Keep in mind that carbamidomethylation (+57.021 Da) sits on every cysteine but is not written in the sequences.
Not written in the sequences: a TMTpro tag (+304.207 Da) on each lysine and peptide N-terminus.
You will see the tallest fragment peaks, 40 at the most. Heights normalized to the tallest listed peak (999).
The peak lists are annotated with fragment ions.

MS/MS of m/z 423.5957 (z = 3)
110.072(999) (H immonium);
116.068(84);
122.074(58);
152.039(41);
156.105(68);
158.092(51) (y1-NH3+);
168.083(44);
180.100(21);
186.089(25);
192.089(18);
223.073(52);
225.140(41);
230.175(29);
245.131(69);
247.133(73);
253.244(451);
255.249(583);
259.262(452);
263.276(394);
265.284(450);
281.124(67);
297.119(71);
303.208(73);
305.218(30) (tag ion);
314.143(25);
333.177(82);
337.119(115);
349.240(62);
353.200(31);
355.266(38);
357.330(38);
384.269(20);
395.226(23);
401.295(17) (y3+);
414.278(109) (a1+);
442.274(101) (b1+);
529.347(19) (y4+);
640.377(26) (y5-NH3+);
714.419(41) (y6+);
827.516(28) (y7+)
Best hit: HLGQQLLR [high]
PTMs: only the fixed ones
Share of listed intensity explained: 28%
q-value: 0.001
Precursor neutral mass: 1267.765 Da
Residues the ladder does not order: G3-Q4, L6-R8

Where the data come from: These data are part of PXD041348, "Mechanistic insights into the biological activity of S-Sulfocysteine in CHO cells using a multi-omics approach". Sample: Cricetulus griseus. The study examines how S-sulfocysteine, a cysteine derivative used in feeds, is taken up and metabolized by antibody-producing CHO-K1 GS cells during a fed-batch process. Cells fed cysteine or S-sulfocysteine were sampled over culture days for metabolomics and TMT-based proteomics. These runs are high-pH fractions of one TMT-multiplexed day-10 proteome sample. Conditions of this sample: run type: fraction series; strain: CHO-K1 GS; material: cells; extract: tryptic peptides, high pH reversed-phase fraction; fraction: fraction 3. Peptides were generated by digestion with trypsin. The mass spectrometer used for acquisition was timsTOF Pro.